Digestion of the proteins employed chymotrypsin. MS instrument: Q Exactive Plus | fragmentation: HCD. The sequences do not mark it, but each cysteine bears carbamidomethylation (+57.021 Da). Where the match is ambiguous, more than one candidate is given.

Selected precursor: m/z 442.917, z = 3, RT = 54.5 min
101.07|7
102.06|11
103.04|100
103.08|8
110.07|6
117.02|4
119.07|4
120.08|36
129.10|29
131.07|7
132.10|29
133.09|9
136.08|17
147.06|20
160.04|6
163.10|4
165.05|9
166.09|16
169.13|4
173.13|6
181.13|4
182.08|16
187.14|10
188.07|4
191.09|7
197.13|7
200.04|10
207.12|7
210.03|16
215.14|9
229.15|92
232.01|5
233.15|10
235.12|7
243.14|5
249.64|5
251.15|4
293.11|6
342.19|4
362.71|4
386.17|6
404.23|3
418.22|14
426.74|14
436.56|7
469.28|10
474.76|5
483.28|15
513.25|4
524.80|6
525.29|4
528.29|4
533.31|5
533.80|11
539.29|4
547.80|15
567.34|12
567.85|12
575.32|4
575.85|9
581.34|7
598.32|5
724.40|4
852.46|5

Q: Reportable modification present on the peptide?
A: No modification to report.

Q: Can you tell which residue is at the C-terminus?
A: Leucine or isoleucine (L/I)

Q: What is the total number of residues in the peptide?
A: A total of 11 residues.

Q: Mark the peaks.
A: y1 at 132.10 | b8(2+) at 483.28 | b9(2+) at 547.80 | b7-17(2+) at 418.22 | b7(2+) at 426.74 | y9-18(2+) at 533.80 | immonium E at 102.06 | y2 at 233.15 | y2-18 at 215.14 | immonium Q at 101.07 | b7 at 852.46 | b8-17(2+) at 474.76 | b10(2+) at 598.32 | b6(2+) at 362.71 | b4 at 528.29 | b9-17(2+) at 539.29 | b6 at 724.40

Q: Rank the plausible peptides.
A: {"KNREPVQLETL": "very high"}

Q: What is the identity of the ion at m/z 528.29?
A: The peak at m/z 528.29 belongs to b4, i.e. the first 4 residues (KNRE), charge 1+.

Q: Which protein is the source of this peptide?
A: Small nuclear ribonucleoprotein Sm D1 (SNRPD1, P62314), residues 48 to 58.

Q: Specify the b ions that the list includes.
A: b4, b6, b7, b8, b9 and b10.